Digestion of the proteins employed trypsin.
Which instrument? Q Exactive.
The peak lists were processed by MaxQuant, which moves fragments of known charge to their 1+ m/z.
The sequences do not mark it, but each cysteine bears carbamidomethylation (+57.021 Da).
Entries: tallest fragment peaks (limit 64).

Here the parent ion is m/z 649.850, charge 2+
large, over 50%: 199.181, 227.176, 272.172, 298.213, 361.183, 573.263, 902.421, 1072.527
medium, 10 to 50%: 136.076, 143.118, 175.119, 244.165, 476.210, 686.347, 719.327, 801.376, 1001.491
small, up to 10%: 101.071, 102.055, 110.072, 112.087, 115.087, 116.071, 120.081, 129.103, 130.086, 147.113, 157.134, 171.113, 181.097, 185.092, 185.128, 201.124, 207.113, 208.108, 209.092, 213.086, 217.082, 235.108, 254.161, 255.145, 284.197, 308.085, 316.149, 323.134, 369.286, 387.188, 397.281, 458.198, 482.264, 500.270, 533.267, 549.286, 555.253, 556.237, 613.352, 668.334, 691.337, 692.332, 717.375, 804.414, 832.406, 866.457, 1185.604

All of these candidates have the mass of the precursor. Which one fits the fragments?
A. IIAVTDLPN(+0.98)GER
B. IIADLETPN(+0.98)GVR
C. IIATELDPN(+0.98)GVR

Answer: A
A count of matched b and y ions gives 14 for A, 7 for B and 6 for C.

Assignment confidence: 0.99
Peak annotations:
m/z 1072.527: y10
m/z 199.181: a2
m/z 902.421: y8
m/z 227.176: b2
m/z 298.213: b3
m/z 573.263: y5
m/z 361.183: y3
m/z 686.347: y6
m/z 1001.491: y9
m/z 476.210: y4
m/z 175.119: y1
m/z 801.376: y7
m/z 143.118: AV-CO internal
m/z 171.113: AV internal
m/z 201.124: VT internal
m/z 556.237: y5-NH3
m/z 102.055: immonium E
m/z 185.128: IA internal
m/z 397.281: b4
m/z 369.286: a4
m/z 555.253: y5-H2O
m/z 284.197: IAV internal
m/z 316.149: VTD internal
m/z 458.198: y4-H2O
m/z 387.188: AVTD internal
m/z 157.134: IA-CO internal
m/z 613.352: b6
m/z 185.092: PN(+0.98)-CO internal
m/z 217.082: TD internal
m/z 213.086: PN(+0.98) internal
m/z 668.334: y6-H2O
m/z 1185.604: y11
m/z 112.087: immonium R-NH3